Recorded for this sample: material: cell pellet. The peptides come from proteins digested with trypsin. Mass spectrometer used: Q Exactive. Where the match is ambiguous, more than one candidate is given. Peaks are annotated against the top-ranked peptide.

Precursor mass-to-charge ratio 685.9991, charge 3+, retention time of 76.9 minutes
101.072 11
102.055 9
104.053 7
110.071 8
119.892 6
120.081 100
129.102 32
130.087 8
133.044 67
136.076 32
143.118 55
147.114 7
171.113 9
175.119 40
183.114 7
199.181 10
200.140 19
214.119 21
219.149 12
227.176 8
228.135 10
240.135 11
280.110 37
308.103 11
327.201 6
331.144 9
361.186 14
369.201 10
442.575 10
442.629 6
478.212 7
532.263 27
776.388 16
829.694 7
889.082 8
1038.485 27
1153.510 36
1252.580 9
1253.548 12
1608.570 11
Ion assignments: 120.081 (F immonium), 133.044 (C(cam) immonium), 143.118 (a2), 175.119 (y1), 1153.510 (y9), 136.076 (Y immonium), 532.263 (y4), 1038.485 (y8), 214.119 (int VN), 200.140 (int NL-CO), 776.388 (y6), 361.186 (int FVN), 369.201 (y3), 228.135 (int NL), 1252.580 (y10), 171.113 (b2), 331.144 (b3), 110.071 (H immonium), 104.053 (M immonium), 478.212 (b4), 327.201 (int VNL)
Peptide candidates: {"GLC[+57.0215]FVNLVDFDMLYGHR": 0.99}
Mods: carbamidomethylation on C3
Protein match: Phosphopentomutase (deoB, A0AAE6M909)
Residues whose order the peaks leave open: G1-L2, V5-L7, F10-D11, M12-L13, G15-H16